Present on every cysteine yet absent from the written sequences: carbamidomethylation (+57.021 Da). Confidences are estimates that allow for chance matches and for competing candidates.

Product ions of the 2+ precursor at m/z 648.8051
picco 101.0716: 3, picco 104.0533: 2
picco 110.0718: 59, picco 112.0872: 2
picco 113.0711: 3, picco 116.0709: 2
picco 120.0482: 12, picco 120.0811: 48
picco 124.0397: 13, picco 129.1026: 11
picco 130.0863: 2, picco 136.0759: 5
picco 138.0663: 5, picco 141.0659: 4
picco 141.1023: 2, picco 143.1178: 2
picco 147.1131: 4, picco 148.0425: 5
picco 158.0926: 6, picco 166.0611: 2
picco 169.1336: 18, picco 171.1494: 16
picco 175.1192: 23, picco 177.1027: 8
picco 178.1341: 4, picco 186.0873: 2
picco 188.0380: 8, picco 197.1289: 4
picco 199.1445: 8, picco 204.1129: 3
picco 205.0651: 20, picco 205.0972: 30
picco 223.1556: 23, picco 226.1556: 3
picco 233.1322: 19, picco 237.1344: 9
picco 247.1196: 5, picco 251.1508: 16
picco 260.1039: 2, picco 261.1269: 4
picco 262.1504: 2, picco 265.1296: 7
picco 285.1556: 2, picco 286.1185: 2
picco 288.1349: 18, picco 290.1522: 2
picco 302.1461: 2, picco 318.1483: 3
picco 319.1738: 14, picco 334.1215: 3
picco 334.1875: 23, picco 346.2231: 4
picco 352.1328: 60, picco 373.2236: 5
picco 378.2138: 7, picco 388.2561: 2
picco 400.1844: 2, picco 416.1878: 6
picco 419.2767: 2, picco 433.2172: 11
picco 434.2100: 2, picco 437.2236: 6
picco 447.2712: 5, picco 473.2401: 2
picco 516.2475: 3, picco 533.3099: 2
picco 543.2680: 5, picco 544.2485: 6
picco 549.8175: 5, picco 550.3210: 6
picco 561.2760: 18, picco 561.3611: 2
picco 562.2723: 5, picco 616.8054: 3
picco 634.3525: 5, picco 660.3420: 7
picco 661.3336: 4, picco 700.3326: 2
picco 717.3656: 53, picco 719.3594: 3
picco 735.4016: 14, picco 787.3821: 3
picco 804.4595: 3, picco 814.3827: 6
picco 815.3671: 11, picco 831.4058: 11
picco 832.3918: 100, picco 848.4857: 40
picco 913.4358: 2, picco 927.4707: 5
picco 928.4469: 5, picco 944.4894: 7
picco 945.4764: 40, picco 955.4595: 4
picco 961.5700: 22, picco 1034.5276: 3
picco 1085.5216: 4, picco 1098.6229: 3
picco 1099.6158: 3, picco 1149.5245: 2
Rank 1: FGM(+15.99)IN(+0.98)GVQNGSR
Assignment confidence: 99%
Chemical formula: C53H85N17O19S
Precursor error: +2.2 ppm
Intensity explained: 54%
Cleavages seen: 11 of 11
Taxon: Bordetella bronchiseptica
Precursor neutral mass: 1295.596 Da
Residues whose order the peaks leave open: none
Fragment annotation: {"832.3918": "y8", "352.1328": "b3", "717.3656": "y7", "120.0811": "imm F", "945.4764": "y9", "205.0972": "b2", "175.1192": "y1", "205.0651": "GM(+15.99) internal", "233.1322": "M(+15.99)I-CO internal", "561.2760": "y5", "288.1349": "b3-CH4SO", "319.1738": "y3", "815.3671": "y8-NH3", "433.2172": "y4", "177.1027": "a2", "660.3420": "y6", "544.2485": "y5-NH3", "158.0926": "y1-NH3", "814.3827": "y8-H2O", "416.1878": "y4-NH3", "543.2680": "y5-H2O", "927.4707": "y9-H2O", "928.4469": "y9-NH3", "261.1269": "M(+15.99)I internal", "101.0716": "imm Q", "334.1215": "b3-H2O", "616.8054": "parent-CH4SO++", "318.1483": "GM(+15.99)I internal", "516.2475": "b5-CH4SO", "1149.5245": "y11", "473.2401": "y9++", "700.3326": "y7-NH3", "104.0533": "imm M", "112.0872": "imm R-NH3", "262.1504": "y2", "285.1556": "GVQ internal", "400.1844": "N(+0.98)GVQ internal", "302.1461": "y3-NH3"}

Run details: The sample is from Bordetella bronchiseptica. Sample details: material: cells; medium: Stainer-Scholte medium. Proteins were proteolysed with trypsin. Instrument | Q Exactive.